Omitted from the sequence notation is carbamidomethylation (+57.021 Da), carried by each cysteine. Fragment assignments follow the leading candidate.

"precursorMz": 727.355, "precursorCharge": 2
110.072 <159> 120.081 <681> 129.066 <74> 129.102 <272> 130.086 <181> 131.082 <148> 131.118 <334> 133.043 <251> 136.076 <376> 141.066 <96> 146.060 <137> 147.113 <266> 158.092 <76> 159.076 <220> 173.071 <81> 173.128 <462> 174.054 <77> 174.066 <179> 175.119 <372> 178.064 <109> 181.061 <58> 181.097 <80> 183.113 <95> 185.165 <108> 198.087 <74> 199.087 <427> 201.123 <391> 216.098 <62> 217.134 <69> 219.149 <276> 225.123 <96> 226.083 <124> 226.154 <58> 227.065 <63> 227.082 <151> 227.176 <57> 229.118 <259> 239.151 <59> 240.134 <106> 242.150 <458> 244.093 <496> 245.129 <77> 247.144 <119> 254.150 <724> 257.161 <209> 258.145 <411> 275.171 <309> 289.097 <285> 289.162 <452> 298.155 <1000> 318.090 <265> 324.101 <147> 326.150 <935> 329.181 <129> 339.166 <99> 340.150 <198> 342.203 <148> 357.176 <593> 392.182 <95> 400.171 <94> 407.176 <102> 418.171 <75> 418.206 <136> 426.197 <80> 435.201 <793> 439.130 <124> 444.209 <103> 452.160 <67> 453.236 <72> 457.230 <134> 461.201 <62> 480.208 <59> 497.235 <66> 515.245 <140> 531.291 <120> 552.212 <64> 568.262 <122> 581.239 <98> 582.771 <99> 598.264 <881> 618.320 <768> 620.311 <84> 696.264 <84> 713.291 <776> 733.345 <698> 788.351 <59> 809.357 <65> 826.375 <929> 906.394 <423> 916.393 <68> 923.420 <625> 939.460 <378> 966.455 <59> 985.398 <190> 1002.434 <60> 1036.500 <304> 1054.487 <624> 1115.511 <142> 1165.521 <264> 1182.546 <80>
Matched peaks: 147.113 y(1) +K; 275.171 y(2) +Q; 435.201 y(3) +C; 598.264 y(4) +Y; 713.291 y(5) +D; 826.375 y(6) +L; 939.460 y(7) +I; 1054.487 y(8) +D; 1182.546 y(9) +Q; 159.076 b(2) +AS; 515.245 b(5) +LQD; 129.102 y(1)-H2O; 130.086 y(1)-NH3; 257.161 y(2)-H2O; 258.145 y(2)-NH3; 418.171 y(3)-NH3; 581.239 y(4)-NH3; 696.264 y(5)-NH3; 1165.521 y(9)-NH3; 582.771 y(9)-H2O++; 141.066 b(2)-H2O; 254.150 b(3)-H2O; 497.235 b(5)-H2O; 131.082 a(2); 329.181 internal SLQ; 342.203 internal DIL; 357.176 internal LQD; 392.182 internal LDY; 439.130 internal DYC; 444.209 internal SLQD; 452.160 internal YCQ; 457.230 internal DILD; 552.212 internal LDYC; 133.043 immonium C(cam); 136.076 immonium Y
Candidates:
* ASLQDILDYCQK - near certain
Explained intensity: 42%
Bonds covered: 10 of 11
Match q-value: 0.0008
Precursor neutral mass: 1452.695 Da
Order taken from the database: A1-S2

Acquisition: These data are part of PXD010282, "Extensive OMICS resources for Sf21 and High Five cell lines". Species listed for the study: Spodoptera frugiperda and Trichoplusia ni. Experimental condition: strain: Sf21; material: cells; extract: tryptic peptides, high pH reversed-phase prefractionated; method: MaxQuant Andromeda peak list, HCD FTMS. Protein digestion was performed with trypsin. Charge deconvolution was applied to those fragments whose charge was readable.